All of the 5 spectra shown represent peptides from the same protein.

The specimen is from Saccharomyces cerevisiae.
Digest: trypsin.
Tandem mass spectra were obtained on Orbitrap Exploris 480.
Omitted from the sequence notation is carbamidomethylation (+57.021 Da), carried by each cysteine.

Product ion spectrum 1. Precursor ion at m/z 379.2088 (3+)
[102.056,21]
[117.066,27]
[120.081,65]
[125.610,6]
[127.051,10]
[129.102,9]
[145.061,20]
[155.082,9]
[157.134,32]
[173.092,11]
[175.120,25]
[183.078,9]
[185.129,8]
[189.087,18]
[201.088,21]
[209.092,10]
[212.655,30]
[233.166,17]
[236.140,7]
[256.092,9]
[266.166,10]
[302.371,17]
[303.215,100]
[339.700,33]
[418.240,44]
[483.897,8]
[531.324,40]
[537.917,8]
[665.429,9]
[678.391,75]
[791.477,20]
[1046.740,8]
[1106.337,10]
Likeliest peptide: GSEAIFLDKR
P(correct): 0.99
Fragment ions: 175.120 is y1 | 303.215 is y2 | 418.240 is y3 | 531.324 is y4 | 266.166 is y4++ | 678.391 is y5 | 339.700 is y5++ | 791.477 is y6 | 145.061 is b2 | 127.051 is b2-H2O | 256.092 is b3-H2O | 117.066 is a2 | 157.134 is internal AI-CO | 173.092 is internal EA-CO | 183.078 is internal EA-H2O | 185.129 is internal AI | 201.088 is internal EA | 102.056 is immonium E | 120.081 is immonium F

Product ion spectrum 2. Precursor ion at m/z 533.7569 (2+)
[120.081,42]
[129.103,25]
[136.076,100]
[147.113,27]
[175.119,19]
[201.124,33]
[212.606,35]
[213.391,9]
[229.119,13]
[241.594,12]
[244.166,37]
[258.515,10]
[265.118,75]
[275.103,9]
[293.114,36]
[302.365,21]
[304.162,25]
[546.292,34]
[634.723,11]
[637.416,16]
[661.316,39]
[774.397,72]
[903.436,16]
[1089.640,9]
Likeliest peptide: YEIDLEER
P(correct): 0.99
Fragment ions: 175.119 is y1 | 304.162 is y2 | 546.292 is y4 | 661.316 is y5 | 774.397 is y6 | 903.436 is y7 | 293.114 is b2 | 275.103 is b2-H2O | 265.118 is a2 | 201.124 is internal ID-CO | 229.119 is internal ID | 136.076 is immonium Y

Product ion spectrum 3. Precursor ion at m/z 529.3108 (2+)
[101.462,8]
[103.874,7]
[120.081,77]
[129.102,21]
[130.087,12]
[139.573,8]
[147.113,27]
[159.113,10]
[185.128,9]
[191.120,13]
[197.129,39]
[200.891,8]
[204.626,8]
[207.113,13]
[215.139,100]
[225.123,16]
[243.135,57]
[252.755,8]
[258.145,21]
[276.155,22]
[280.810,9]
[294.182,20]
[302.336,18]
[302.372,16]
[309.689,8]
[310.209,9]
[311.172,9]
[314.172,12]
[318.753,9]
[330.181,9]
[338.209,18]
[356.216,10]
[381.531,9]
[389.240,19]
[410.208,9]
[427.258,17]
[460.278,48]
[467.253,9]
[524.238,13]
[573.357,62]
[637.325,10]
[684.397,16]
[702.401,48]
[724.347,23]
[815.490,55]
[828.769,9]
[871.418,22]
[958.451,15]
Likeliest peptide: ELLELALEK
P(correct): 0.99
Fragment ions: 147.113 is y1 | 276.155 is y2 | 389.240 is y3 | 460.278 is y4 | 573.357 is y5 | 702.401 is y6 | 815.490 is y7 | 243.135 is b2 | 356.216 is b3 | 129.102 is y1-H2O | 130.087 is y1-NH3 | 258.145 is y2-H2O | 684.397 is y6-H2O | 225.123 is b2-H2O | 338.209 is b3-H2O | 467.253 is b4-H2O | 215.139 is a2 | 185.128 is internal LA | 314.172 is internal ELA | 427.258 is internal LELA

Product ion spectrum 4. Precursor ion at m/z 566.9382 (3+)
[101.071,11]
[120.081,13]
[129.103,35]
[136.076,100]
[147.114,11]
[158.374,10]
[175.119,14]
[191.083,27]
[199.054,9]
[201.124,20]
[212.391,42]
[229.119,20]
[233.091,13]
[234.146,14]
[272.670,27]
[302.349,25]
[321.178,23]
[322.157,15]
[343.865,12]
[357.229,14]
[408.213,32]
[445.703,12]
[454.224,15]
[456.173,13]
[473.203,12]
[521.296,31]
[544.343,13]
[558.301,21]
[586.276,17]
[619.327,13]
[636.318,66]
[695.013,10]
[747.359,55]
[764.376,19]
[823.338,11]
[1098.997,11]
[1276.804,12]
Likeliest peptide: YWKDDNLQDLSSSK
P(correct): 0.99
Fragment ions: 147.114 is y1 | 234.146 is y2 | 321.178 is y3 | 408.213 is y4 | 521.296 is y5 | 636.318 is y6 | 764.376 is y7 | 129.103 is y1-H2O | 747.359 is y7-NH3 | 322.157 is a2 | 201.124 is internal LS | 229.119 is internal DL | 473.203 is internal KDDN | 101.071 is immonium Q | 136.076 is immonium Y

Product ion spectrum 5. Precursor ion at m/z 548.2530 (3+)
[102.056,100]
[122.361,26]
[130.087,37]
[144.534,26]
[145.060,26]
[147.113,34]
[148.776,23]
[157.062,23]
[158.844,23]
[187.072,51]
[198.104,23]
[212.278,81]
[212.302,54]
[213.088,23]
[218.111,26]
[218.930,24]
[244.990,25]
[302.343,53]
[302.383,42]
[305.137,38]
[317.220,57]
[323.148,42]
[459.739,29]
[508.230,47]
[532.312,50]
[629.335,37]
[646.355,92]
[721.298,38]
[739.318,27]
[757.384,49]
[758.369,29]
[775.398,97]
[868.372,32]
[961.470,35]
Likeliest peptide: GQHGQSSGEENTNGLK
P(correct): 0.99
Fragment ions: 147.113 is y1 | 317.220 is y3 | 532.312 is y5 | 646.355 is y6 | 775.398 is y7 | 961.470 is y9 | 323.148 is b3 | 508.230 is b5 | 739.318 is b8 | 130.087 is y1-NH3 | 757.384 is y7-H2O | 758.369 is y7-NH3 | 305.137 is b3-H2O | 721.298 is b8-H2O | 145.060 is internal SG | 187.072 is internal GE | 102.056 is immonium E

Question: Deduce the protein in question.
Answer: Dynamin-like GTPase MGM1, mitochondrial (MGM1, P32266).

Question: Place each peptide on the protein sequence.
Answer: GQHGQSSGEENTNGLK (444-459), YWKDDNLQDLSSSK (580-593), YEIDLEER (682-689), GSEAIFLDKR (753-762), ELLELALEK (855-863).

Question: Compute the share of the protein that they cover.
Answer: 57 of 881 residues; coverage 6%.